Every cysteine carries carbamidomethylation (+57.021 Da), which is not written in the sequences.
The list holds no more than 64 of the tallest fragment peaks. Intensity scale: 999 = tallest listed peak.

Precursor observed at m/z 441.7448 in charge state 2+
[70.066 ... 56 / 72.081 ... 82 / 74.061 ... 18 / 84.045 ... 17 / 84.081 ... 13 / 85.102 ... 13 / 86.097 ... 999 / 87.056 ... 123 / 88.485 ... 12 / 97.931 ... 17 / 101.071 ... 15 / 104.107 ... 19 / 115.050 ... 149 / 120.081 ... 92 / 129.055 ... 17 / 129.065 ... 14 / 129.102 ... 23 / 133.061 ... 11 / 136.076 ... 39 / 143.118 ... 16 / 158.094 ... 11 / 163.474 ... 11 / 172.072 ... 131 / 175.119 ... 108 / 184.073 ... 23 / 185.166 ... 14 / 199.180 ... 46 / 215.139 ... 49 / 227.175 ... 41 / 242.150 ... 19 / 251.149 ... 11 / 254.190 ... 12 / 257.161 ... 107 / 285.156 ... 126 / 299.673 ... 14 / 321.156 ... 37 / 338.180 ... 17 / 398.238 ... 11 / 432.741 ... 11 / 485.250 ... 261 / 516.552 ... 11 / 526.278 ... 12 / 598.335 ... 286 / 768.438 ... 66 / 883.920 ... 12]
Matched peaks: 175.12 is y1, 338.18 is y2, 485.25 is y3, 598.34 is y4, 299.67 is y4^2+, 768.44 is y6, 115.05 is b1, 172.07 is b2, 285.16 is b3, 398.24 is b4, 158.09 is y1-NH3, 321.16 is y2-NH3, 87.06 is a1, 257.16 is a3, 432.74 is parent-H2O^2+, 199.18 is internal LI-CO, 227.18 is internal LI, 86.10 is imm. L/I, 120.08 is imm. F, 136.08 is imm. Y
Top hit: (carb)-AGLIFYR - very likely, 90%
Formula: C42H63N11O10; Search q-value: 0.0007; Protein: glycine hydroxymethyltransferase (NEMVEDRAFT_v1g184037, A7S060); Species: Nematostella vectensis; Neutral mass: 881.475 Da

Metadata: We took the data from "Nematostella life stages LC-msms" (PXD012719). Organism of origin: Nematostella vectensis. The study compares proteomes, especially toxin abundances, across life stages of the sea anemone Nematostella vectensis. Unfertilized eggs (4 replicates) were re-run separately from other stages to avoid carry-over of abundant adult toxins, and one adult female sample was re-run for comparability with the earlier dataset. Enzyme used for proteolysis: trypsin. For these measurements the instrument was Q Exactive. The software merged each recognised isotope cluster into one peak at charge 1.